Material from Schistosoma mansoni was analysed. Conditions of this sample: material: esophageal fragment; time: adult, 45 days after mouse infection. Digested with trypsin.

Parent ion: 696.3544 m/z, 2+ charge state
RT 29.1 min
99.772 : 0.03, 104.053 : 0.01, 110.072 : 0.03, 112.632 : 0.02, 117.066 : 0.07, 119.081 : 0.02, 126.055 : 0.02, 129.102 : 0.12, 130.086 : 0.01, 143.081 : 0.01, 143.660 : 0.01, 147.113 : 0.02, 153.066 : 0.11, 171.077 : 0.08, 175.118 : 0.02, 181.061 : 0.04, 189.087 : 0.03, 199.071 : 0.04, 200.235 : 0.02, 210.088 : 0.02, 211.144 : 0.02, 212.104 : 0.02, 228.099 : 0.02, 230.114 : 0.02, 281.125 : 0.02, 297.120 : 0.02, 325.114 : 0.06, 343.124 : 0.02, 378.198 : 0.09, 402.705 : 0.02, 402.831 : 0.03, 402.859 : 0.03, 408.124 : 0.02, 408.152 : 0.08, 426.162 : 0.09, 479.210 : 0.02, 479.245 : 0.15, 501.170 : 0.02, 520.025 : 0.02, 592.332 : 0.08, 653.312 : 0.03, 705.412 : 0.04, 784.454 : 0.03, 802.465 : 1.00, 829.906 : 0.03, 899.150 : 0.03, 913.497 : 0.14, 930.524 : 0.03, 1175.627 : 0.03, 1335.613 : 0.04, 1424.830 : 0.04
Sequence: ESGSTQPLLTSGSK
Probability: 0.99
Modified residues: none; Calculated mass: 1390.6940 Da; Mass error: +0.2 ppm; Matched intensity: 63%; Bond coverage: 8 of 13; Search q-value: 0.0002; Protein match: KH domain-containing protein (A0A3Q0KL47); Protein's organism: Schistosoma mansoni
Annotated peaks:
y8 802.465
y5 479.245
y9-NH3 913.497
y1-H2O 129.102
y4 378.198
y6 592.332
y7 705.412
b2-H2O 199.071
y12 1175.627
y8-H2O 784.454
a2 189.087
y9 930.524
b4-H2O 343.124
int(PL) 211.144
int(TQ-H2O) 212.104
int(TQ) 230.114
y1 147.113
y1-NH3 130.086